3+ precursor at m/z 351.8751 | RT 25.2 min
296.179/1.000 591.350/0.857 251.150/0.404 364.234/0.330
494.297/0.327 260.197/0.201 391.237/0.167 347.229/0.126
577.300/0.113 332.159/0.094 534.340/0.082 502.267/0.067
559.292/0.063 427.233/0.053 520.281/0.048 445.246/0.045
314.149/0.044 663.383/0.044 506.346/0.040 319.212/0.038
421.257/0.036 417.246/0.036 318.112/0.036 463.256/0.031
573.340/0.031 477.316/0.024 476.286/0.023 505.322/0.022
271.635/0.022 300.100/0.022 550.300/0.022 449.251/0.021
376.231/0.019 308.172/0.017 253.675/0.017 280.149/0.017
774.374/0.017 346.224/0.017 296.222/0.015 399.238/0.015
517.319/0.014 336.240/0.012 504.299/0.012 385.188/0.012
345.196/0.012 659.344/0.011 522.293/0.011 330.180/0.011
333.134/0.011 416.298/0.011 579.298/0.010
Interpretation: LHILGEMLK (confidence 0.99)
PTMs: none
Elemental formula: C48H84N12O12S
Monoisotopic mass: 1052.6052 Da
Precursor error: -1.7 ppm
Share of listed intensity explained: 36%
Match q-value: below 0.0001
Species: Myxococcus xanthus
Order not shown by the fragments: L1-H2, L8-K9
Assigned peaks: y2 260.197; y3 391.237; y4 520.281; y5 577.300; b2 251.150; b3 364.234; b4 477.316; b5 534.340; b6 663.383; y4-H2O 502.267; y5-H2O 559.292; y5-H2O(2+) 280.149; b3-H2O 346.224; a3 336.240; a5 506.346; internal GEM-H2O 300.100; internal GEM 318.112; internal HILG 421.257

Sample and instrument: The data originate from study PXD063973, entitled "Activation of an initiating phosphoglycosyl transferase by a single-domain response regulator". Organism(s): Myxococcus xanthus DK 1622. Sample details: strain: DK1622 background; material: cells. The sample was digested using trypsin. Mass spectrometer Orbitrap Exploris 480, fragmentation HCD.